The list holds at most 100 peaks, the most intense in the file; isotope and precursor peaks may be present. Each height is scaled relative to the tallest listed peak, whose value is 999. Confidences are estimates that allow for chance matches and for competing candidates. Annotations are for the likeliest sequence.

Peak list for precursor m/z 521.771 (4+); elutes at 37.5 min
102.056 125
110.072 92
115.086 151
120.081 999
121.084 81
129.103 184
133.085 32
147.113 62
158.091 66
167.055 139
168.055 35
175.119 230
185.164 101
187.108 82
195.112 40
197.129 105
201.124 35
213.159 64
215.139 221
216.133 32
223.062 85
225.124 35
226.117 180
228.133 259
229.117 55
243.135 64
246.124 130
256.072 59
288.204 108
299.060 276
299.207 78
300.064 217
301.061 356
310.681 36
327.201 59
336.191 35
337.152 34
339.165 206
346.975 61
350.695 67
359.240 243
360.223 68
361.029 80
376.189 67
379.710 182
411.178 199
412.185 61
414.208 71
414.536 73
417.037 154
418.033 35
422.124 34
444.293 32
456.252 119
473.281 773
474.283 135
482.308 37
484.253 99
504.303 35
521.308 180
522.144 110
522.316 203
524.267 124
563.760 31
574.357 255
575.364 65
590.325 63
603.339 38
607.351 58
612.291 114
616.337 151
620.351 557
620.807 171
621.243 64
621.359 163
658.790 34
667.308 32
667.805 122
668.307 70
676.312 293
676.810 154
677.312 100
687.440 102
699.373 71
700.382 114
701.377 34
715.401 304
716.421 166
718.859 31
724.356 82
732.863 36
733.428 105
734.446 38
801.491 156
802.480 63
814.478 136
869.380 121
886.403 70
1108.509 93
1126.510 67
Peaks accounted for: {"175.119": "y1 +R", "288.204": "y2 +I", "359.240": "y3 +A", "473.281": "y4 +N", "620.351": "y5 +F", "310.681": "y5 2+", "733.428": "y6 +I", "411.178": "b3 +C(cam)IH", "524.267": "b4 +L", "869.380": "b7 +SEE", "1126.510": "b9 +KE", "563.760": "b9 2+", "612.291": "b10 2+ +P", "676.312": "b11 2+ +Q", "732.863": "b12 2+ +I", "158.091": "y1-NH3", "456.252": "y4-NH3", "716.421": "y6-NH3", "1108.509": "b9-H2O", "667.308": "b11-H2O 2+", "667.805": "b11-NH3 2+", "724.356": "b12-NH3 2+", "246.124": "a2", "201.124": "LS internal", "226.117": "PQ internal", "102.056": "immonium E", "110.072": "immonium H", "120.081": "immonium F", "121.084": "immonium F M+1", "412.185": "b3 M+1", "474.283": "y4 M+1", "621.359": "y5 M+1", "668.307": "b11-NH3 2+ M+1", "676.810": "b11 2+ M+1", "677.312": "b11 2+ M+2"}
Rank 1: C(cam)IHLSEEKEPQIFNAIR
Confidence: very high
Alternative assignments: -
Modifications: carbamidomethylation on C1; Formula: C91H146N26O28S; Calculated mass: 2083.0521 Da; Backbone bonds with an ion: 11 of 16; Species: Bacillus subtilis; Order taken from the database: C1-H3, S5-E7, K8-E9

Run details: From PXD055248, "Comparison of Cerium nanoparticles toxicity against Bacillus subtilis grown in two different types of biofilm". Material from Bacillus subtilis was analysed. Conditions of this sample: strain: NCIB3610. Digestion protease: trypsin. Analysis was carried out on Q Exactive.